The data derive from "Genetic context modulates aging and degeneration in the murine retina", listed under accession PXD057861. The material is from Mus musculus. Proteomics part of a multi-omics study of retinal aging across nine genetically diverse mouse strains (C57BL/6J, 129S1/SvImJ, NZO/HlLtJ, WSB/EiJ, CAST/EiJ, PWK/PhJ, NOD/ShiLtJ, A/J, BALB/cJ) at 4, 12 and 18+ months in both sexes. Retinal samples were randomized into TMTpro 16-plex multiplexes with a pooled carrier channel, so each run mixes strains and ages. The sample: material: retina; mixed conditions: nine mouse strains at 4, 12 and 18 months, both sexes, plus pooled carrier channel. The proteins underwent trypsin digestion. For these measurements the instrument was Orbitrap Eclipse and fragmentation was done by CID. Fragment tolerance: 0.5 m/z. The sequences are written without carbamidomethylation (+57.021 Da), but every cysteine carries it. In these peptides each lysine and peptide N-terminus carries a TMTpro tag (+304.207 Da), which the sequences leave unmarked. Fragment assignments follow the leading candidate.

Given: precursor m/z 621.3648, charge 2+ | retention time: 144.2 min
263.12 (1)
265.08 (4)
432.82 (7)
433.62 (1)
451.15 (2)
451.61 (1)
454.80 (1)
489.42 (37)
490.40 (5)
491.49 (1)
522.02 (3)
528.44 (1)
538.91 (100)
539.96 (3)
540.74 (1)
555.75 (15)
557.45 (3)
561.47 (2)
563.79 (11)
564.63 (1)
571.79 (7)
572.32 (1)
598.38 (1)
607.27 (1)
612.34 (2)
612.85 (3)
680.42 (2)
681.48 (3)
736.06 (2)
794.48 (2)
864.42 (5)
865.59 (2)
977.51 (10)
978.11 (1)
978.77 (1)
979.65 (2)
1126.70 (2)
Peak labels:
  265.08 y2
  612.34 parent-H2O^2
  864.42 b6
  865.59 b6 iso1
  977.51 b7
Proposed peptides: {"AGNGFLLVF": "80%", "none of these": "20%"}